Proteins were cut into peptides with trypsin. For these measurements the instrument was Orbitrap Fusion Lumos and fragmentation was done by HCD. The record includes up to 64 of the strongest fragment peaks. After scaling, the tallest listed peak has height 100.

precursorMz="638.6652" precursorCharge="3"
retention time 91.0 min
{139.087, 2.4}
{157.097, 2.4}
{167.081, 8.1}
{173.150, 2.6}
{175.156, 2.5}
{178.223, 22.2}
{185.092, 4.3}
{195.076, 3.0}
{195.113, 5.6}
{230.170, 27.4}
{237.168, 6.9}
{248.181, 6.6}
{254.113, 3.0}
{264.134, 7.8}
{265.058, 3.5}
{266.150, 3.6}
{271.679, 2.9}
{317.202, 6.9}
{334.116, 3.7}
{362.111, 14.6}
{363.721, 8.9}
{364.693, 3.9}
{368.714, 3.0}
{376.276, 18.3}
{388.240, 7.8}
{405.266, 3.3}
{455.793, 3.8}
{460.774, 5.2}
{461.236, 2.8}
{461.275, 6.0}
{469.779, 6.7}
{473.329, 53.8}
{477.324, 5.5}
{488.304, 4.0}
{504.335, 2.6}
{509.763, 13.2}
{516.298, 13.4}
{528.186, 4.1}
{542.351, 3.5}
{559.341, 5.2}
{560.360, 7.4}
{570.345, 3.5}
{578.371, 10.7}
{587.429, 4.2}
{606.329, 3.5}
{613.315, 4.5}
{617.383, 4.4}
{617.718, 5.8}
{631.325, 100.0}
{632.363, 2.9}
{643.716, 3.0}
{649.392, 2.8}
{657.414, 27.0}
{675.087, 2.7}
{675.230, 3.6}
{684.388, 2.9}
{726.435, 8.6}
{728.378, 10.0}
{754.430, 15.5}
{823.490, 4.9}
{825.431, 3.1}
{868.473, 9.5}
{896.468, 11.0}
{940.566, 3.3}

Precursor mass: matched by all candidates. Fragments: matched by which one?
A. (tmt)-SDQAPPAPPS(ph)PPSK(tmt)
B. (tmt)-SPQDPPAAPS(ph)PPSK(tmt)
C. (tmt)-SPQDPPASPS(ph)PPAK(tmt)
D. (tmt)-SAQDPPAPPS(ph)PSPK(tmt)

(tmt)-SAQDPPAPPS(ph)PSPK(tmt), labeled D. b and y ion matches: 10 for A, 5 for B, 2 for C and 14 for D.

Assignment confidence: 99%
Explained peaks: 157.097 -> internal PS-CO; 167.081 -> internal PS-H2O; 185.092 -> internal PS; 195.113 -> internal PP; 230.170 -> tag ion; 237.168 -> y2++; 265.058 -> internal PS(ph); 266.150 -> internal PPA; 271.679 -> y3-H2O++; 317.202 -> b1; 362.111 -> internal PPS(ph); 363.721 -> y5-H3PO4++; 376.276 -> y1; 388.240 -> b2; 460.774 -> y7-H3PO4++; 461.236 -> y6++; 461.275 -> y7-H3PO4++ isotope; 473.329 -> y2; 488.304 -> a3; 509.763 -> y7++; 516.298 -> b3; 542.351 -> y3-H2O; 560.360 -> y3; 613.315 -> b4-H2O; 631.325 -> b4; 657.414 -> y4; 726.435 -> y5-H3PO4; 728.378 -> b5; 823.490 -> y6-H3PO4; 825.431 -> b6; 868.473 -> a7; 896.468 -> b7